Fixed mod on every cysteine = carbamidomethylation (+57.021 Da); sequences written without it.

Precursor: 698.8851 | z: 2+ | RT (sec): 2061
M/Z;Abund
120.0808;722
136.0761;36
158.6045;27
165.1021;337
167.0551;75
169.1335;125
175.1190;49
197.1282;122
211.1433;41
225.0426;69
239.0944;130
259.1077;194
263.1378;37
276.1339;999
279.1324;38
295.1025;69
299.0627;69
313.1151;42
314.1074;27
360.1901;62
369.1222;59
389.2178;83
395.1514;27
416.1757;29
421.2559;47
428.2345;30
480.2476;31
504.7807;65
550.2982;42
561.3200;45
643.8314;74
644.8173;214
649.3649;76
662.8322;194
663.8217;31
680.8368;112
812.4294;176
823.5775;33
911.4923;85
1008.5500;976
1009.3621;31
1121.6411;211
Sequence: FQLPVYVEVFR 99%
Modified residues: none
Formula: C69H101N15O16
Mass error: +0.4 ppm
Order not fixed by the main ion series: F1-Q2, V9-F10
Peak labels: 120.0808 = immonium F; 136.0761 = immonium Y; 169.1335 = PV-CO internal; 175.1190 = y1; 197.1282 = PV internal; 211.1433 = LP internal; 259.1077 = b2-NH3; 263.1378 = VY internal; 276.1339 = b2; 360.1901 = PVY internal; 389.2178 = b3; 421.2559 = y3; 504.7807 = y8^2; 550.2982 = y4; 561.3200 = y9^2; 649.3649 = y5; 812.4294 = y6; 911.4923 = y7; 1008.5500 = y8; 1121.6411 = y9

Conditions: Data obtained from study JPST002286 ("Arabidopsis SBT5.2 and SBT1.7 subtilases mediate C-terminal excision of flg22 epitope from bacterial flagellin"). Conditions of this sample: organism: Arabidopsis thaliana; strain: Columbia; material: native 2D gel piece of submerged culture medium; genotype: wild type; medium: B5 liquid medium with 1% sucrose; extract: in-gel Lys-C/trypsin digest. Proteins were subjected to digestion with trypsin. The spectra come from Q Exactive, and fragmentation was by HCD.